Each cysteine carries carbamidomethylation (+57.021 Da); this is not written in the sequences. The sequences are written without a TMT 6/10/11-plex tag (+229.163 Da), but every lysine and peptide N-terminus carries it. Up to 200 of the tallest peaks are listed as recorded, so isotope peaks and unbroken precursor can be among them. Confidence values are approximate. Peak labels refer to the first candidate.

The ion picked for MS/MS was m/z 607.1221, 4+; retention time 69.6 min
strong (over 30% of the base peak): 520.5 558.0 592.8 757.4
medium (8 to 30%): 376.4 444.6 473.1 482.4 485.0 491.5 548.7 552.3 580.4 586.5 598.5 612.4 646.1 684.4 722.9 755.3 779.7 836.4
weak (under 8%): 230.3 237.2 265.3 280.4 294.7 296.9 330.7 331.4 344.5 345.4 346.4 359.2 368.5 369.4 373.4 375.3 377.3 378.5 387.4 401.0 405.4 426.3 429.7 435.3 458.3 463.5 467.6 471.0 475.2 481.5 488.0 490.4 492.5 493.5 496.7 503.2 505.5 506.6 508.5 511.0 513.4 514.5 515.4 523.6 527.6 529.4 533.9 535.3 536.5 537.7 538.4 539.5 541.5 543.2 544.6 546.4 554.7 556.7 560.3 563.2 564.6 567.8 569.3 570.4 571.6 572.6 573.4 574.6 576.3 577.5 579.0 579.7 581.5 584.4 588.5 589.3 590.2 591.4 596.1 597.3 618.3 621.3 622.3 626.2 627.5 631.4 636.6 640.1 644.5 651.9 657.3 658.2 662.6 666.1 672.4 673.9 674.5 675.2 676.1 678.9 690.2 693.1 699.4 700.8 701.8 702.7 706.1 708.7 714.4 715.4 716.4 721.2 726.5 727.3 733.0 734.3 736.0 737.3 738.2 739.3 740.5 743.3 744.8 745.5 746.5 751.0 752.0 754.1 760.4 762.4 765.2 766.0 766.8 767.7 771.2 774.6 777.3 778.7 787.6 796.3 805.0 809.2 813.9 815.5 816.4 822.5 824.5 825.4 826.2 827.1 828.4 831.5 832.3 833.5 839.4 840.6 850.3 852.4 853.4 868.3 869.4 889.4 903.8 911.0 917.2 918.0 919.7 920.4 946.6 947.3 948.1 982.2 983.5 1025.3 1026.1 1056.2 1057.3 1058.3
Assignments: 376.4 = y1 +K, 491.5 = y2 +D, 592.8 = y3 +T, 755.3 = y4 +Y, 548.7 = y7++ +INL, 580.4 = y11+++, 552.3 = b4++, 666.1 = b6++ +PM, 444.6 = b6+++, 722.9 = b7++ +I, 482.4 = b7+++, 779.7 = b8++ +N, 520.5 = b8+++, 836.4 = b9++ +L, 558.0 = b9+++, 612.4 = b10+++ +Y, 646.1 = b11+++ +T, 684.4 = b12+++ +D, 377.3 = y1 iso1, 492.5 = y2 iso1
Sequence: KTGKPMINLYTDK
Probability correct: 99%
Other contenders: none found
Mass error: +0.3 ppm; Bond coverage: 9 of 12; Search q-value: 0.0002; Protein match: TATA-binding protein-associated factor 2N (TAF15, Q92804); Organism: Homo sapiens; Neutral mass: 2424.459 Da; Order taken from the database: K1-T2, G3-K4, P5-M6

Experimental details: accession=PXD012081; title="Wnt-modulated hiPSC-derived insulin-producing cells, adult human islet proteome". Origin (species): Homo sapiens. The sample: run type: fraction series; material: hiPSC-derived pancreatic endocrine cells and adult pancreatic islets (mixed in TMT pool); extract: basic pH reversed-phase peptide fraction. For digestion, trypsin was used. Recorded with CID fragmentation (instrument: Orbitrap Fusion). MS2 resolution: low (0.5 m/z tolerance).